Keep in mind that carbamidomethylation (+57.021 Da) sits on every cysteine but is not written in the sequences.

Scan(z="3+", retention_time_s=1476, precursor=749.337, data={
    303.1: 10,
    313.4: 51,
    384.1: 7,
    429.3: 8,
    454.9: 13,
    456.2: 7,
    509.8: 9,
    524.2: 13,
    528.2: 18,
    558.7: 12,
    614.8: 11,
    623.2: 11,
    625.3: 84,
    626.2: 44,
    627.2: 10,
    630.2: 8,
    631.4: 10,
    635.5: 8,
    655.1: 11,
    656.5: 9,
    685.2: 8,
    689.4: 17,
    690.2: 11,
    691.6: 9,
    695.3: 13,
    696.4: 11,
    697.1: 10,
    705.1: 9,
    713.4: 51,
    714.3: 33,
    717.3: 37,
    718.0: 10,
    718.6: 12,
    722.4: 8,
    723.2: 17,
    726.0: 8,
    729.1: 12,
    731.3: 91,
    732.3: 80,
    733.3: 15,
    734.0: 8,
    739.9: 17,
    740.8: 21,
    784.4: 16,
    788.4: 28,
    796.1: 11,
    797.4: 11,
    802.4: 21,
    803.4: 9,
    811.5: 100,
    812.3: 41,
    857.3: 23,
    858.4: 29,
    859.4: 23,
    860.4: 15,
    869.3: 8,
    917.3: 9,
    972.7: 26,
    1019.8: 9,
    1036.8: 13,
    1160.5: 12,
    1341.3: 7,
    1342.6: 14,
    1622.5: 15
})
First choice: KQAQAQEAYDEDDEPPGAQR
Posterior probability: 98%
PTMs: none
Theoretical neutral mass: 2244.9883 Da
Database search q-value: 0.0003
Measured neutral mass: 2244.989 Da
Interpreted peaks: 811.5: b14^2, 625.3: y6, 313.4: y6^2, 626.2: y6 M+1, 972.7: b18^2, 802.4: b14-H2O^2, 528.2: y5, 689.4: b12^2, 784.4: b7, 1036.8: b19^2, 614.8: y11^2, 303.1: y2, 509.8: b9^2, 869.3: y8, 456.2: b4

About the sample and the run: The proteins were cleaved with trypsin. These are CID spectra. Fragment masses are of low resolution, good to about 0.5 m/z.